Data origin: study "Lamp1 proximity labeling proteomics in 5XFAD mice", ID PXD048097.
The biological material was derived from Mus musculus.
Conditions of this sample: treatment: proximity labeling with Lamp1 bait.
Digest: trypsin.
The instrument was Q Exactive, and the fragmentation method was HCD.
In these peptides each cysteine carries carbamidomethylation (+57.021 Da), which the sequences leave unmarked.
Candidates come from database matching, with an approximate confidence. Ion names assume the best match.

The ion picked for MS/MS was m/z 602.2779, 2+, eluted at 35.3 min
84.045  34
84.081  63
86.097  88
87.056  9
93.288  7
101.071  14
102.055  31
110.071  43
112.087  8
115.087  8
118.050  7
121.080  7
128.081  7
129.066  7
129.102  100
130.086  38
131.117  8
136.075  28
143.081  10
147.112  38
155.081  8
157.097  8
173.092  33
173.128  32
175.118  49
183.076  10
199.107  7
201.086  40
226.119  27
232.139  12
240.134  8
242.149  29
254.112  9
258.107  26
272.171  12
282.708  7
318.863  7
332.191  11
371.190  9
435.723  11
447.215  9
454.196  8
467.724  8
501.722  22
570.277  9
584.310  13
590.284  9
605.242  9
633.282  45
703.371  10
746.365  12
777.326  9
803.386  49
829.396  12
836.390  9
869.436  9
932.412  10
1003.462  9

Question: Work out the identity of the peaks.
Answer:
- 147.112: y1
- 332.191: y4
- 447.215: y5
- 633.282: y7
- 746.365: y8
- 803.386: y9
- 1003.462: y11
- 201.086: b2
- 129.102: y1-H2O
- 130.086: y1-NH3
- 183.076: b2-H2O
- 254.112: b3-H2O
- 102.055: a1
- 173.092: a2
- 258.107: int(AEG)
- 371.190: int(AEGL)
- 84.045: imm(E-H2O)
- 84.081: imm(K-NH3)
- 86.097: imm(L/I)

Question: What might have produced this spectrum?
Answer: EAAEGLGEDGAGK [confident]